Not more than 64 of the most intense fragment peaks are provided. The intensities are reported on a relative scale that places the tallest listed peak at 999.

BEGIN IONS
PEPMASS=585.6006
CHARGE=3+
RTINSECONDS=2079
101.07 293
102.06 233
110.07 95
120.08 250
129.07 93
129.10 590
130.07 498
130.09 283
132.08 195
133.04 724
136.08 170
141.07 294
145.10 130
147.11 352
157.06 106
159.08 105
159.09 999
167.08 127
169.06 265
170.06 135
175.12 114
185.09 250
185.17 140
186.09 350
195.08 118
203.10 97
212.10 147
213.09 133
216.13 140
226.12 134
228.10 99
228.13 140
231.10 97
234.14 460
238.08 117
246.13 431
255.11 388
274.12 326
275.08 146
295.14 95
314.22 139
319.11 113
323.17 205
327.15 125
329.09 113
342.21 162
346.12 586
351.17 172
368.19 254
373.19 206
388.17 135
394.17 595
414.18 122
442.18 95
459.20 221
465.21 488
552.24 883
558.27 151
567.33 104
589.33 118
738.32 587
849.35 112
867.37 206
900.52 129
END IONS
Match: ANC[Carbamidomethyl]LVQTTEWSAC[Carbamidomethyl]SK - 99%
Formula: C72H115N21O26S2
Monoisotopic mass: 1753.7764 Da
Matched intensity: 71%
Cleavages seen: 11 of 14
Protein match: CCN family member 2 (CCN2, P29279)
Precursor neutral mass: 1753.780 Da
Peaks accounted for: 159.09 = imm W, 552.24 = y5, 133.04 = imm C(cam), 394.17 = y3, 129.10 = y1-H2O, 738.32 = y6, 346.12 = b3, 465.21 = y4, 234.14 = y2, 246.13 = internal C[Carbamidomethyl]L-CO, 147.11 = y1, 186.09 = b2, 274.12 = internal C[Carbamidomethyl]L, 141.07 = internal SA-H2O, 101.07 = imm Q, 130.09 = y1-NH3, 169.06 = b2-NH3, 185.09 = internal TT-H2O, 102.06 = imm E, 459.20 = b4, 373.19 = internal C[Carbamidomethyl]LV, 867.37 = y7, 558.27 = b5, 275.08 = internal NC[Carbamidomethyl], 228.13 = internal VQ, 216.13 = y2-H2O, 388.17 = internal NC[Carbamidomethyl]L, 213.09 = internal TE-H2O, 319.11 = internal SAC[Carbamidomethyl], 329.09 = b3-NH3, 849.35 = y7-H2O, 159.08 = internal SA, 203.10 = internal TT, 231.10 = internal TE, 442.18 = b4-NH3

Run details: Sample organism: Homo sapiens. Digested with trypsin. Fragmentation technique: HCD.